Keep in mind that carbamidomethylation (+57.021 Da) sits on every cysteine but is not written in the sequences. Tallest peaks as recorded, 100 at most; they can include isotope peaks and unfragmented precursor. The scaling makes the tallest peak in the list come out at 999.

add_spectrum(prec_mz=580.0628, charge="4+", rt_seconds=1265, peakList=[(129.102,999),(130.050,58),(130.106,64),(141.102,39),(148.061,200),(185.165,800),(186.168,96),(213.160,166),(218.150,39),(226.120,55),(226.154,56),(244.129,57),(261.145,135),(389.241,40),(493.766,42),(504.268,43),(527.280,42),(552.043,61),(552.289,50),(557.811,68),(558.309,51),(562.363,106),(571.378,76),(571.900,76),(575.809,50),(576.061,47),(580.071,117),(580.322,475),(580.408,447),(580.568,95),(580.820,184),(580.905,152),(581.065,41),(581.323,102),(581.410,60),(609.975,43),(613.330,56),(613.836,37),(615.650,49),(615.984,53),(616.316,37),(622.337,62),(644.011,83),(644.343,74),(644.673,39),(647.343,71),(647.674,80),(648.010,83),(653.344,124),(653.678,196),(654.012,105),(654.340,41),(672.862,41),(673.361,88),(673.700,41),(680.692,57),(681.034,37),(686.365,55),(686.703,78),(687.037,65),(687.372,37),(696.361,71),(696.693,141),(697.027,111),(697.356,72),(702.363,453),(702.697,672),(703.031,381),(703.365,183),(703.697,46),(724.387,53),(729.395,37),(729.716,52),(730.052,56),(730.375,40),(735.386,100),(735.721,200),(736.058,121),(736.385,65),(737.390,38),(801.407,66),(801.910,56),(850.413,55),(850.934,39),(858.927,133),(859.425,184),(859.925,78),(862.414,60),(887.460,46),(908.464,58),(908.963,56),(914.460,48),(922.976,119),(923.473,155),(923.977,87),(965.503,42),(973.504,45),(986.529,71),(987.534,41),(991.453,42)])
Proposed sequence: LVSKEREEKVKETQEDKLE
Assignment confidence: 99%
Modified residues: none
Formula: C98H169N27O37
Theoretical neutral mass: 2316.2173 Da
Intensity explained: 37%
Backbone bonds with an ion: 9 of 18
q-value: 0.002
Source protein: Band 4.1-like protein 2 (EPB41L2, O43491)
Protein positions: 168-186
Fragment ions: 148.061 = y1; 261.145 = y2; 389.241 = y3; 504.268 = y4; 862.414 = y7; 991.453 = y8; 673.361 = y16 3+; 702.363 = y17 3+; 735.386 = y18 3+; 213.160 = b2; 686.365 = b17 3+; 130.050 = y1-H2O; 185.165 = a2; 575.809 = precursor-NH3 4+; 186.168 = a2 isotope; 576.061 = precursor-NH3 4+ isotope; 673.700 = y16 3+ isotope; 686.703 = b17 3+ isotope; 687.037 = b17 3+ 2nd isotope; 687.372 = b17 3+ 3rd isotope; 702.697 = y17 3+ isotope; 703.031 = y17 3+ 2nd isotope; 703.365 = y17 3+ 3rd isotope; 735.721 = y18 3+ isotope; 736.058 = y18 3+ 2nd isotope

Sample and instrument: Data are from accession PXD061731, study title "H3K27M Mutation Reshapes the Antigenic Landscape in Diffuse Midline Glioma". Origin (species): Homo sapiens. Sample conditions: strain: BT245; material: cells; genotype: H3K27M knockout (mutant H3F3A allele disrupted); health: diffuse midline glioma, H3K27-altered; treatment: untreated; medium: tumour stem medium; extract: HLA class I immunoprecipitation (W6/32). Which protease was used? None; the peptides were measured undigested. The mass spectrometer used was Orbitrap Exploris 480, with HCD as the fragmentation method.